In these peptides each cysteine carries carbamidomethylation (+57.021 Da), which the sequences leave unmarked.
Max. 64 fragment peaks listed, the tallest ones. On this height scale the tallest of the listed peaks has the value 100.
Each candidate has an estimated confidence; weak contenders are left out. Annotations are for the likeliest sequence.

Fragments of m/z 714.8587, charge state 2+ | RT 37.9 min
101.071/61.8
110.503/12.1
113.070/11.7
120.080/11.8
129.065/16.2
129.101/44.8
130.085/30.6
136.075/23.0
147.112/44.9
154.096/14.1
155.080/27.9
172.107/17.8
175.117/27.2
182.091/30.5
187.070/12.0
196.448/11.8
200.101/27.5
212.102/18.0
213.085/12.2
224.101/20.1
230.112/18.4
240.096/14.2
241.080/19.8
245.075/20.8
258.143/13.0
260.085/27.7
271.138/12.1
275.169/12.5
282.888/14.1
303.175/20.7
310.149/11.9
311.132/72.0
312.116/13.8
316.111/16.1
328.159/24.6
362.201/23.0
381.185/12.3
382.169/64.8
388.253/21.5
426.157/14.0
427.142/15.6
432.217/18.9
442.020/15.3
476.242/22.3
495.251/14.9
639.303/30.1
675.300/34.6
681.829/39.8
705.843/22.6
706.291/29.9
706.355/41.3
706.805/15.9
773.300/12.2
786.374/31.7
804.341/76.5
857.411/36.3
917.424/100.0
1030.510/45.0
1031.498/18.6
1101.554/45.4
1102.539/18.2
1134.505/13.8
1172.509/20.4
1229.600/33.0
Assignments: 175.12 (y1); 303.18 (y2); 432.22 (y3); 675.30 (y5); 804.34 (y6); 917.42 (y7); 1030.51 (y8); 1101.55 (y9); 1229.60 (y10); 200.10 (b2); 328.16 (b3); 182.09 (b2-H2O); 310.15 (b3-H2O); 311.13 (b3-NH3); 381.19 (b4-H2O); 382.17 (b4-NH3); 495.25 (b5-NH3); 101.07 (a1); 172.11 (a2); 705.84 (prec-H2O(2+)); 245.08 (internal-DE); 271.14 (internal-AQA)
Top candidate: QAQALLEQDEQR
Estimated confidence: 99%
Chemical formula: C58H97N19O23
Explained intensity: 47%
Cleavages seen: 9 of 11
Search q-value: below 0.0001
Protein match: DEF6 guanine nucleotide exchange factor a (DEF6, A0A671YMX4)
Protein's organism: Sparus aurata
Measured neutral mass: 1427.703 Da
Order taken from the database: Q1-A2, Q8-D9
Apparently also in the isolation window: QEADEAFYNSQK (2+, m/z 715.31): 147.11 (y1); 275.17 (y2); 362.20 (y3); 476.24 (y4); 639.30 (y5); 786.37 (y6); 857.41 (y7); 1172.51 (y10)

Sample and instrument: Origin (species): Sparus aurata. Sample conditions: material: skin mucus; treatment: repeated net-handling. Cleaved with trypsin. The instrument used was Q Exactive.